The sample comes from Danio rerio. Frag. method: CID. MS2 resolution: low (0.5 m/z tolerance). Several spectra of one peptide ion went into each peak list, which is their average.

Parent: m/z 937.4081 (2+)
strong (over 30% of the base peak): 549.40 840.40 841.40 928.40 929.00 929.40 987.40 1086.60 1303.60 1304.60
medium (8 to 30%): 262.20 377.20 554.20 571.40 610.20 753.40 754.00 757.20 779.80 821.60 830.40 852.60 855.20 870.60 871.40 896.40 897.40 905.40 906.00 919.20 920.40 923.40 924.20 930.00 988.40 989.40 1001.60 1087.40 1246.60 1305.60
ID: ITENIGC(+57.02)VM(+15.99)SGM(+15.99)TADSR
Reliability: high
Runners-up: none
Modifications: carbamidomethylation on C7, oxidation on M9 and oxidation on M12
Formula: C72H124N22O30S3
Calculated mass: 1872.8016 Da
Order not fixed by the main ion series: I1-T2, E3-I5, G11-M12, T13-A14, S16-R17
What each peak is: {"y12": 1303.60, "y8": 840.40, "parent-H2O^2": 928.40, "y12 M+1": 1304.60, "y10": 1086.60, "y9": 987.40, "y8 M+1": 841.40, "y5": 549.40, "y3": 377.20, "y7": 753.40, "b5": 571.40, "y9 M+1": 988.40, "y15^2": 830.40, "y10 M+1": 1087.40, "y15-H2O^2": 821.60, "y2": 262.20, "y11": 1246.60}